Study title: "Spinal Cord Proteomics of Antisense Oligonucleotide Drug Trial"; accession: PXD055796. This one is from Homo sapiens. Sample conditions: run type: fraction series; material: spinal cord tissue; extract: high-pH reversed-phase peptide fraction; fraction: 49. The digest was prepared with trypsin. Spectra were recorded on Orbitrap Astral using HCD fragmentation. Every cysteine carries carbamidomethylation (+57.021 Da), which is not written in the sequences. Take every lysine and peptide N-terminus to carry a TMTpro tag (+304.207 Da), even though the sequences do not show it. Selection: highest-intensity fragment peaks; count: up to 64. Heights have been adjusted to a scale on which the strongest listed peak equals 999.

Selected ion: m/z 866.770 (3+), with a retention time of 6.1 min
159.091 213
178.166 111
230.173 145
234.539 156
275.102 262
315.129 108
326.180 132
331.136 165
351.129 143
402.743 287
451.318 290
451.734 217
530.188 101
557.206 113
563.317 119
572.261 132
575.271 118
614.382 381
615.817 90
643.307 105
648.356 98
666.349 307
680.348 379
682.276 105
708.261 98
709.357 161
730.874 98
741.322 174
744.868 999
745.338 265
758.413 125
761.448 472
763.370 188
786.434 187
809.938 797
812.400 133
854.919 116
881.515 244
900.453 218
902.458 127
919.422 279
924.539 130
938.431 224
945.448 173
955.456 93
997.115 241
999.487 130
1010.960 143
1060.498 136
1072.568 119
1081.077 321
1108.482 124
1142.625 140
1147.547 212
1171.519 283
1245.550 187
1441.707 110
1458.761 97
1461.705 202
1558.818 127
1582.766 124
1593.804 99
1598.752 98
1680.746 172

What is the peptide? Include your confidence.
RNPDDITNEEYGEFYK, probability 0.99

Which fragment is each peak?
451.318 y1 | 451.734 b5(2+) | 614.382 y2 | 615.817 b8(2+) | 680.348 b9(2+) | 744.868 b10(2+) | 761.448 y3 | 854.919 b12(2+) | 902.458 b5 | 919.422 b13(2+) | 1060.498 y15-H2O(2+)

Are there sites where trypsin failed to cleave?
The number of missed sites is 1: after R1.

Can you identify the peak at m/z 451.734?
m/z 451.734 is labelled b5(2+), which refers to the first 5 residues (RNPDD), charge 2+.

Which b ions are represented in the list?
b5, b8, b9, b10, b12 and b13.

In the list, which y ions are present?
y1, y2 and y3.